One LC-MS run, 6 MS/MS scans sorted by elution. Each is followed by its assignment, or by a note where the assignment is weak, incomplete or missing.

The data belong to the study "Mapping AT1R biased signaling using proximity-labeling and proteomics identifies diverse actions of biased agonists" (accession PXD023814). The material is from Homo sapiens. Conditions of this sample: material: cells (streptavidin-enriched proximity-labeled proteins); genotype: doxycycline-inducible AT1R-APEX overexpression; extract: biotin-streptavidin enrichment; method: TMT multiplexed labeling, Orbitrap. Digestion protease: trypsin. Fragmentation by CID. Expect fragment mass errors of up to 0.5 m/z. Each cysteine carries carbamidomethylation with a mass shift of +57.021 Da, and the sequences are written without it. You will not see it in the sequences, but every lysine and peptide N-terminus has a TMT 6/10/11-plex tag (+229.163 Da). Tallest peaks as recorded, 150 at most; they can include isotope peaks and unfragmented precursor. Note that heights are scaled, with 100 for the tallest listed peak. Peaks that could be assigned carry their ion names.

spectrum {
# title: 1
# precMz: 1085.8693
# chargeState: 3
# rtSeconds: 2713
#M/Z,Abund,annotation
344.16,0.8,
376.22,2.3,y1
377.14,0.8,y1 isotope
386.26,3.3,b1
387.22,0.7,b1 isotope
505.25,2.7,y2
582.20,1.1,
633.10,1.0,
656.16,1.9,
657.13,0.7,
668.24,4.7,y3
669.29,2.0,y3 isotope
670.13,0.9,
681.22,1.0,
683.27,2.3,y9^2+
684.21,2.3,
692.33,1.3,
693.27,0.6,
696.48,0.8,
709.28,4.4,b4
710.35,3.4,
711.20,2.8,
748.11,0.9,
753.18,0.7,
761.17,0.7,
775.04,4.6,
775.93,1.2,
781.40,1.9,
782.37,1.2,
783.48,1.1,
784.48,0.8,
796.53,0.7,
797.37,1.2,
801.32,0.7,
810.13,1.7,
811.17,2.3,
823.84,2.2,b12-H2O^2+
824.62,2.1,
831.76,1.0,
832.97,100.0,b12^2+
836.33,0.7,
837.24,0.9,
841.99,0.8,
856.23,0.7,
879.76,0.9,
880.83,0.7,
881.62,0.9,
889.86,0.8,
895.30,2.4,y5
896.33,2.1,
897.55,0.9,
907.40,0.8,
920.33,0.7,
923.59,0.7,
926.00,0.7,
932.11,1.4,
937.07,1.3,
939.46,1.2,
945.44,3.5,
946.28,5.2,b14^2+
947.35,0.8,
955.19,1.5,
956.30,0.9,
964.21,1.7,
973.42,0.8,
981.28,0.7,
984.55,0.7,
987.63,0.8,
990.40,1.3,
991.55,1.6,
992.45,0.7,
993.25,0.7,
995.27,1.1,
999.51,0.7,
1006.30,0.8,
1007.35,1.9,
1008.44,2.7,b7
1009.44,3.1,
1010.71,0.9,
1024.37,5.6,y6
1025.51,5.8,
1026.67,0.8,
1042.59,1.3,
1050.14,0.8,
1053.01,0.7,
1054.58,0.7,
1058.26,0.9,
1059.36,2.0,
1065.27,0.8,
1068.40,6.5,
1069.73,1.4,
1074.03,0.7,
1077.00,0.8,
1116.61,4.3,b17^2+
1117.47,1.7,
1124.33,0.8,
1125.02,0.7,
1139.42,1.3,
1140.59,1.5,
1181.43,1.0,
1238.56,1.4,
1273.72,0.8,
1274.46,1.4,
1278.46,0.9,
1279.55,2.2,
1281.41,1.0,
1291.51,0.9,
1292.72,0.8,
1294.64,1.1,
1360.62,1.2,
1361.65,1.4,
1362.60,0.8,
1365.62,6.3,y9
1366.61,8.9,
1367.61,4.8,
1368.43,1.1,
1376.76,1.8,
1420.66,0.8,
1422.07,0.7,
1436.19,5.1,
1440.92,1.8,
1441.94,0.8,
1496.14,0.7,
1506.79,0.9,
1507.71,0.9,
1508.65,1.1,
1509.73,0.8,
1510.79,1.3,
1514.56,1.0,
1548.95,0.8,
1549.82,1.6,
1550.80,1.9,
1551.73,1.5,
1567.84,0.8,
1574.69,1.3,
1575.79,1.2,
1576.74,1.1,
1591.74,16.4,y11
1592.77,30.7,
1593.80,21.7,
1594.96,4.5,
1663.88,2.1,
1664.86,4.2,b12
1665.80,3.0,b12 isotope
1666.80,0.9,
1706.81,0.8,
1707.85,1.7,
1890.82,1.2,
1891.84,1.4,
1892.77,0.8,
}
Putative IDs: {"RPPEPTTPWQ[Deamidated]EDPEPEDENLYEK": "likely", "RPPEPTTPWQEDPEPEDEN[Deamidated]LYEK": "unlikely"}

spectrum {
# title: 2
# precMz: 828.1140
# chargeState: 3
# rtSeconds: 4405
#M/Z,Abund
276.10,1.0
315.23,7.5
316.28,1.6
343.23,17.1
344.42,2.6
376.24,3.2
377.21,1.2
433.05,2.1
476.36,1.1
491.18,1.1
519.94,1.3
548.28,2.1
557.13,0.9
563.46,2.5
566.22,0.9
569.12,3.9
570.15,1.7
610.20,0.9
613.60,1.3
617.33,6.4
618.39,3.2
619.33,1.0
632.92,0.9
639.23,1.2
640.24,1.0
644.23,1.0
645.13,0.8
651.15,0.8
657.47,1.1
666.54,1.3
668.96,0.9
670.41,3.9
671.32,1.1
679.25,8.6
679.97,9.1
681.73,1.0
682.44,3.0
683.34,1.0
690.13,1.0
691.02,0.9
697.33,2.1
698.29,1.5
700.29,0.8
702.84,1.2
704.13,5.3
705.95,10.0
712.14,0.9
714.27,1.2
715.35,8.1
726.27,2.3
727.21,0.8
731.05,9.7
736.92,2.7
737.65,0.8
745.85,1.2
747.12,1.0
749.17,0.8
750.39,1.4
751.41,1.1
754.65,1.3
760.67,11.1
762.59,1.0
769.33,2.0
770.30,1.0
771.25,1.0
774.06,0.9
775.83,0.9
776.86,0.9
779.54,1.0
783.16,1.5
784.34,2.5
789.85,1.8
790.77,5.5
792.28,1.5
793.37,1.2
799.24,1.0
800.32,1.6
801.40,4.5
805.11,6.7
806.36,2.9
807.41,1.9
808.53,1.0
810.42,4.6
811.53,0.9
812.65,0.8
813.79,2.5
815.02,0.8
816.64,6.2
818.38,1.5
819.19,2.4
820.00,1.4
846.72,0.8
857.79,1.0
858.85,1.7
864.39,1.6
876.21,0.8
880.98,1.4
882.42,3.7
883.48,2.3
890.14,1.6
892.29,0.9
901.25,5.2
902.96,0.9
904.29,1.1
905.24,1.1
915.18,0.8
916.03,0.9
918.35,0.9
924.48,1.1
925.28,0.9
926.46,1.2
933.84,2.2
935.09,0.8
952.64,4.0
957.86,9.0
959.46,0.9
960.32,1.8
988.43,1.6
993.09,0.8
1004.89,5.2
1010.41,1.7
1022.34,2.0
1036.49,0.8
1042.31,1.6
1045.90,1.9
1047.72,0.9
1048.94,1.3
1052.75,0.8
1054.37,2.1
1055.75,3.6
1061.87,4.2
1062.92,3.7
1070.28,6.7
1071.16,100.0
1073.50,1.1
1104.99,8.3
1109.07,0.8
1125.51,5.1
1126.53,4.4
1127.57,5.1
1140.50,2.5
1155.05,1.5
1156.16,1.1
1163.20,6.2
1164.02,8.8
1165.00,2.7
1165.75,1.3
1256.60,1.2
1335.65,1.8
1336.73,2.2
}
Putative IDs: unidentified

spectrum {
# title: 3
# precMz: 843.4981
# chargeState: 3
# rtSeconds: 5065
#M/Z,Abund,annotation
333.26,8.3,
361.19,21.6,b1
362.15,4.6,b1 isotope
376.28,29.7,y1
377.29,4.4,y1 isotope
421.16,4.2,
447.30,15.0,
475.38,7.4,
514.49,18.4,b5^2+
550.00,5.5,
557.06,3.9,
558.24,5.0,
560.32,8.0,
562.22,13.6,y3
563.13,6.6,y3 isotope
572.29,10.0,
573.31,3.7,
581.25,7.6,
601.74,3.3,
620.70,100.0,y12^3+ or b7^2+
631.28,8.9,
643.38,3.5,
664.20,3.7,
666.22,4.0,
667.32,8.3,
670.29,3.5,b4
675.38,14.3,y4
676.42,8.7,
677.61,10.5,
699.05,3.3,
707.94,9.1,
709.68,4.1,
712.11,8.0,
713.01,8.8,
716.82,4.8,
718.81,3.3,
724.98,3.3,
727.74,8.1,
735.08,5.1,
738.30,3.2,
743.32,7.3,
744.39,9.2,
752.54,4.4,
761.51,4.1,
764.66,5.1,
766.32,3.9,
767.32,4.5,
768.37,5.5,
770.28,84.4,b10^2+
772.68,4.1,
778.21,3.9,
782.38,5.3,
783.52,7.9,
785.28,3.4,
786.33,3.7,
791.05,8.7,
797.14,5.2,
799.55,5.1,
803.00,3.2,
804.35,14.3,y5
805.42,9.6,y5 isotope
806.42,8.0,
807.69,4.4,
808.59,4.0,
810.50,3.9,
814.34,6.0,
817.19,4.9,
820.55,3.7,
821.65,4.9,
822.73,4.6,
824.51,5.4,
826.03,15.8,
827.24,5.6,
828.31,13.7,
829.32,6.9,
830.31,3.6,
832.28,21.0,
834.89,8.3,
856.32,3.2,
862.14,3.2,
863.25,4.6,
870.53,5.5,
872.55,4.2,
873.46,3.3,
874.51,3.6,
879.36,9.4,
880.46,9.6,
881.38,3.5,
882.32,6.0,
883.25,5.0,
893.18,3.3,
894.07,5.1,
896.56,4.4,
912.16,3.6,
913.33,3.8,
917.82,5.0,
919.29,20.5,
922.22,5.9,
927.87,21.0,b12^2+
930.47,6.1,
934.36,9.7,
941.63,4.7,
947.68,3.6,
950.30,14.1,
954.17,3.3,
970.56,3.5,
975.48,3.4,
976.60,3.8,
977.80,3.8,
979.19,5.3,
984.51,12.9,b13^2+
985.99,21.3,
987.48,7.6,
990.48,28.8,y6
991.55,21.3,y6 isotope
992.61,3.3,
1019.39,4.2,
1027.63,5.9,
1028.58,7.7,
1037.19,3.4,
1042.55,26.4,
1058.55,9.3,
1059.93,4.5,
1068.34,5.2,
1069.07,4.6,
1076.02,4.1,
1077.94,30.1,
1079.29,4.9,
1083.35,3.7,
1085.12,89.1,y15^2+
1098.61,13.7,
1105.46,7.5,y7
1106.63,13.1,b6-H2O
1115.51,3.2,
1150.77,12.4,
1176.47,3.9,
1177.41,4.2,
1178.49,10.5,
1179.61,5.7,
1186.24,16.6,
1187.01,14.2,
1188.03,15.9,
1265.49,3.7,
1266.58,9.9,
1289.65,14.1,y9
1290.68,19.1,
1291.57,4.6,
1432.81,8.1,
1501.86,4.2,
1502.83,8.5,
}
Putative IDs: {"MPVIKPDIAN[Deamidated]WELSVK": "likely"}

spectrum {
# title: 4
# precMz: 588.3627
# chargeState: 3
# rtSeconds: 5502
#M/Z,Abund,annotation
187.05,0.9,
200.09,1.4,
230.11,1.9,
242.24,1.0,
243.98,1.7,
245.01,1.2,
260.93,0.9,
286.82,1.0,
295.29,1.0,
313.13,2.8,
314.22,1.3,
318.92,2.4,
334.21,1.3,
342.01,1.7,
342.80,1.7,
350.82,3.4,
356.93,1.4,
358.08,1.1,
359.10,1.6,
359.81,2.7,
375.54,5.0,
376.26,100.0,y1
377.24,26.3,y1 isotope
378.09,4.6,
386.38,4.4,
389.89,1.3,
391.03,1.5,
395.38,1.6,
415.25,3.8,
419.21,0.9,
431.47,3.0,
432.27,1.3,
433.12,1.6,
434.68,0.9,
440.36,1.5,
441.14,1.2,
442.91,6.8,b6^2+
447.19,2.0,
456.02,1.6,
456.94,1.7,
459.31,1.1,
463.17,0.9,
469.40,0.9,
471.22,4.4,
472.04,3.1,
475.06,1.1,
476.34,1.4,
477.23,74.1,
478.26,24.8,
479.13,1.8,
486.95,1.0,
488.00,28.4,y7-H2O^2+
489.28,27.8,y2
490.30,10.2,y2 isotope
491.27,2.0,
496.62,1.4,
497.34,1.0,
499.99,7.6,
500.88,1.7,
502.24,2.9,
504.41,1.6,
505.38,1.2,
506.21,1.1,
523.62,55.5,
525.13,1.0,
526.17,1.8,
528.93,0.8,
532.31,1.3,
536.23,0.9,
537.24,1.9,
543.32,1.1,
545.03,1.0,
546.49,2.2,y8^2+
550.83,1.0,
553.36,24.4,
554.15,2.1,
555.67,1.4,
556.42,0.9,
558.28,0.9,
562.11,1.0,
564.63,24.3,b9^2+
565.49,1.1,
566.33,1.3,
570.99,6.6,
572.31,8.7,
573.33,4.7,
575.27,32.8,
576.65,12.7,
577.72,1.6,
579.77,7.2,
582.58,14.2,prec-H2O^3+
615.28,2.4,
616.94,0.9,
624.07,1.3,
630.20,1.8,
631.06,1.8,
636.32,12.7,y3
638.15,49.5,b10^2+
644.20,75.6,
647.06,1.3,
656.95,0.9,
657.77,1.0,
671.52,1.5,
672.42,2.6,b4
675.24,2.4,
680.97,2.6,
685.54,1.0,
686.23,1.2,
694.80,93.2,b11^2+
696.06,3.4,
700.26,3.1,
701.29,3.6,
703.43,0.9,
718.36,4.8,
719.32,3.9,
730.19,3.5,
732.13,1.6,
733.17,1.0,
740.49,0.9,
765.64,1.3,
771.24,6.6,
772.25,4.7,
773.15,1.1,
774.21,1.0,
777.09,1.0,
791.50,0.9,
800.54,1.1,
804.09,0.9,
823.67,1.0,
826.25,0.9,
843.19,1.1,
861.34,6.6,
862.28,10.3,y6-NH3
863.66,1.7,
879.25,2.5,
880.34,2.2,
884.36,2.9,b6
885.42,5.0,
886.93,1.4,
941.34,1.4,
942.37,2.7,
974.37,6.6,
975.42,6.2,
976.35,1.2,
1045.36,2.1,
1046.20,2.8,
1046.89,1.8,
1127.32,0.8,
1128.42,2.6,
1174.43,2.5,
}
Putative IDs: {"TLVEVLGGEFLK": "confident"}
Monoisotopic mass: 1762.0646 Da | Bonds covered: 5 of 11 | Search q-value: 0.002 | Taxon: Homo sapiens | Termini: one end was not made by the enzyme

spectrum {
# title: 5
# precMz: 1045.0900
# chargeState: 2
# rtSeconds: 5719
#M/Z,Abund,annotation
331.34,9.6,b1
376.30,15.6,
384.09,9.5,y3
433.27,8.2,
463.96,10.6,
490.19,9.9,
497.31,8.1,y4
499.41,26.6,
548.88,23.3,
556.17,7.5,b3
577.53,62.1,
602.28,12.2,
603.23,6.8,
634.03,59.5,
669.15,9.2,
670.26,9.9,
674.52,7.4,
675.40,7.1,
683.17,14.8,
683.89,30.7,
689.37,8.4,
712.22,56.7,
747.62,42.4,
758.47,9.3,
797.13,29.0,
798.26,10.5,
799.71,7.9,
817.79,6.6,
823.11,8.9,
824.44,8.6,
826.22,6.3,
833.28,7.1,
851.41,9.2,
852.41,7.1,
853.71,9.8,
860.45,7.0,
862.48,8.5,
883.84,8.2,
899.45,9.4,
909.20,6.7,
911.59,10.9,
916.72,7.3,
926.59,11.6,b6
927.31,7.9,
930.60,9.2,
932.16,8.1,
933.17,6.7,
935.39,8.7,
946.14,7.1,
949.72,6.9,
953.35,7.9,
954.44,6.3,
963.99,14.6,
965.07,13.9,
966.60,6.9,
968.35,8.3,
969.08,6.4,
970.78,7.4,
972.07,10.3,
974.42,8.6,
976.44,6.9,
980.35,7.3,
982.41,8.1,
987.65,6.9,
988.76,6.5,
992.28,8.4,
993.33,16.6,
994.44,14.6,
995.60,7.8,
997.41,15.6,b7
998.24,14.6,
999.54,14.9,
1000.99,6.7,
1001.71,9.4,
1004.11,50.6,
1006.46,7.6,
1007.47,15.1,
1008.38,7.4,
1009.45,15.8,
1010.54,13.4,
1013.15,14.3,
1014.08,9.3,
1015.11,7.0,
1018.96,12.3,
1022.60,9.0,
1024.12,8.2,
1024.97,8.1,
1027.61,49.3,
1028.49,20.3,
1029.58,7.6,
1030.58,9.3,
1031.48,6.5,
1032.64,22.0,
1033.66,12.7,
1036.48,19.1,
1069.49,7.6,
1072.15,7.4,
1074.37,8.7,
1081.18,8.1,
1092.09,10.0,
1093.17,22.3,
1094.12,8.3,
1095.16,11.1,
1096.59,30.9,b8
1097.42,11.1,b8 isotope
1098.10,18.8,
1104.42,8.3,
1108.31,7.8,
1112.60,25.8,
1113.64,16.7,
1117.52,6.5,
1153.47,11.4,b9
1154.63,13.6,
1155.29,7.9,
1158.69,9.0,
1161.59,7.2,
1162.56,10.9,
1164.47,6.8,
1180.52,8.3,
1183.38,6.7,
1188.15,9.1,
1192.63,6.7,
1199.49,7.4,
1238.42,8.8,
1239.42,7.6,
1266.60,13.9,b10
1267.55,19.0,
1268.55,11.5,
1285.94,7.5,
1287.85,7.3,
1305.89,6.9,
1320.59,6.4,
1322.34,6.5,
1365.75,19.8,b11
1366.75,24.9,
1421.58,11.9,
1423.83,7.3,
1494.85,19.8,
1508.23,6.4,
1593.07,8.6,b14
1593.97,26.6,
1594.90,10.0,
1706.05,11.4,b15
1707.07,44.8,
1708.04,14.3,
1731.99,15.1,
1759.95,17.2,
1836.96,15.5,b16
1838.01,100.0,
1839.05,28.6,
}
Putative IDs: {"TPQIEQAVGIVGAVIMPH": "probable"}
Monoisotopic mass: 2088.1604 Da | Bonds covered: 11 of 17 | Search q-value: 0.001 | Taxon: Homo sapiens | Termini: one end was not made by the enzyme

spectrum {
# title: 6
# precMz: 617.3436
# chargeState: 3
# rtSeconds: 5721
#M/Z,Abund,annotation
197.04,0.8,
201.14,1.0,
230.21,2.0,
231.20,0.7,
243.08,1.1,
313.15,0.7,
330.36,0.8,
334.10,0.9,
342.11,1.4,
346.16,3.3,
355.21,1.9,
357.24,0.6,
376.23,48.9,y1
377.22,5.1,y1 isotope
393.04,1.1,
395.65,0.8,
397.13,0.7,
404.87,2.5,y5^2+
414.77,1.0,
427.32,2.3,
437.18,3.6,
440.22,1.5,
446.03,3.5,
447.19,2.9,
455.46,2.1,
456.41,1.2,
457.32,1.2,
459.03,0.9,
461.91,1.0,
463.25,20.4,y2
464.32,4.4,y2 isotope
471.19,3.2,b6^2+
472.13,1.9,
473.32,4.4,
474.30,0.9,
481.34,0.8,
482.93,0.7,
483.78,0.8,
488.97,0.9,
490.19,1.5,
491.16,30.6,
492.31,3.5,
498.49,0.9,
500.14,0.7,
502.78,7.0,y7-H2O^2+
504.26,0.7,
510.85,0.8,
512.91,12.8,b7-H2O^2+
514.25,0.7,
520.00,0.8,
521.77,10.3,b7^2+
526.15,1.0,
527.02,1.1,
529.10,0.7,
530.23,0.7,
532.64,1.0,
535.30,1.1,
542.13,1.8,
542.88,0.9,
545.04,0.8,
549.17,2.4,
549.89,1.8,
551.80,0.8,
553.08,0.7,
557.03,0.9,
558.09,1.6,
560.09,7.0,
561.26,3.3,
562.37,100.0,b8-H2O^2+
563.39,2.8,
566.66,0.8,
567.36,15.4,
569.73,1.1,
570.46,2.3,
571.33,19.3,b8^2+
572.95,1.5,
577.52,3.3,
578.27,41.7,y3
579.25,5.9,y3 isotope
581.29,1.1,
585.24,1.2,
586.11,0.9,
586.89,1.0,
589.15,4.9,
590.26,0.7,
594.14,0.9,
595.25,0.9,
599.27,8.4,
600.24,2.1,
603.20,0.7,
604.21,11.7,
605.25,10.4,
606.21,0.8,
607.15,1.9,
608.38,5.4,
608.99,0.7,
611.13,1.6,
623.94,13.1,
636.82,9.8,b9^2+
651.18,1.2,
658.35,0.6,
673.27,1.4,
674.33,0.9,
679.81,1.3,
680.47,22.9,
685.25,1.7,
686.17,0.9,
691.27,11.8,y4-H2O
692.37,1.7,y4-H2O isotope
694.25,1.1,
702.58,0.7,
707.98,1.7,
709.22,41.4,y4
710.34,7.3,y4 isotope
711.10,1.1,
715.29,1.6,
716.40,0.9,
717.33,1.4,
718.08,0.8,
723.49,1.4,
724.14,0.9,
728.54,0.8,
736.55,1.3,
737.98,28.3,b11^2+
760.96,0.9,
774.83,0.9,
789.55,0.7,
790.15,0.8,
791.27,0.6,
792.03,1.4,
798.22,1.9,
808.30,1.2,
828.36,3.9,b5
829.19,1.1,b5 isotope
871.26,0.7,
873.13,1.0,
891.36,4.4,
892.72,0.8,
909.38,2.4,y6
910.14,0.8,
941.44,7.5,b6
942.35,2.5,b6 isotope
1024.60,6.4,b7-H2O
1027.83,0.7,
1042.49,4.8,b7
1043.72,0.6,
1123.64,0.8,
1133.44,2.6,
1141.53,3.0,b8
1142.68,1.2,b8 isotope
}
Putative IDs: {"PLCDLLTVMDSK": "confident"}
Monoisotopic mass: 1849.0095 Da | Bonds covered: 7 of 11 | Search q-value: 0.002